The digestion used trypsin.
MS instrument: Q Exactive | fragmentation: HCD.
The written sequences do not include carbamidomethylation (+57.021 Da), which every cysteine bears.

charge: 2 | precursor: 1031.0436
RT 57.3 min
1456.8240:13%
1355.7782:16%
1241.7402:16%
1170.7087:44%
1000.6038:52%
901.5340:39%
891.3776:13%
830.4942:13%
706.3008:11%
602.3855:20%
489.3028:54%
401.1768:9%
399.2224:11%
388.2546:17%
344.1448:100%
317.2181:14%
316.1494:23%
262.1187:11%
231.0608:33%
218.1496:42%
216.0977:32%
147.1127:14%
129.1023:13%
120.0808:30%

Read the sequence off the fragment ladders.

Taking the precursor at m/z 1031.0436 with its charge of 2+, we get a neutral mass of 2060.073 Da.

y series read C-terminus first; origin at water plus a proton (19.018):
y1 147.1127: +128.0949 = K
y2 218.1496: +71.0369 = A
y3 317.2181: +99.0685 = V
y4 388.2546: +71.0365 = A
y5 489.3028: +101.0482 = T
y6 602.3855: +113.0827 = L/I
y8 830.4942: +228.1087 = a mass that would fit D + L/I, or E + V, or M + P
y9 901.5340: +71.0398 = A
y10 1000.6038: +99.0698 = V
y12 1170.7087: +170.1049 = a mass that would fit A + V, or G + L/I
y13 1241.7402: +71.0315 = A
y14 1355.7782: +114.0380 = N
y15 1456.8240: +101.0458 = T
Interval from the last y ion to the full peptide (MH+): 604.26 = a gap, left open

b series read N-terminus first; origin at a proton (1.007):
b2 231.0608: +230.0535 = a mass that would fit D + D
b3 344.1448: +113.0840 = L/I
b? 706.3008: +362.1560 = a gap, left open
b? 891.3776: +185.0768 = a mass that would fit A + N, or G + Q

Joining the ladders at b 344.1448 and y 1456.8240: 261.12 = a mass that would fit F + N

Result: {230.0535}L{261.12}TNA{170.1049}VA{228.1087}LTAVAK, incomplete where a mass is shown. Mass does not tell L from I, so L stands for either.

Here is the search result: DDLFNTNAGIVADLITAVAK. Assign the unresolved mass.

DD accounts for the 230.0535 gap (calc. 230.054).
FN accounts for the 261.12 gap (calc. 261.111).
GI accounts for the 170.1049 gap (calc. 170.106).
DL accounts for the 228.1087 gap (calc. 228.111).
Its calculated mass is 2060.079 Da, and the precursor gives 2060.073.

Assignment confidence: 99%
Interpreted peaks: F immonium (120.0808), y1-H2O (129.1023), y1 (147.1127), int. NT (216.0977), y2 (218.1496), b2 (231.0608), int. FN (262.1187), a3 (316.1494), y3 (317.2181), b3 (344.1448), y4 (388.2546), int. IVAD (399.2224), int. NTNA (401.1768), y5 (489.3028), y6 (602.3855), b6 (706.3008), y8 (830.4942), b8 (891.3776), y9 (901.5340), y10 (1000.6038), y12 (1170.7087), y13 (1241.7402), y14 (1355.7782), y15 (1456.8240)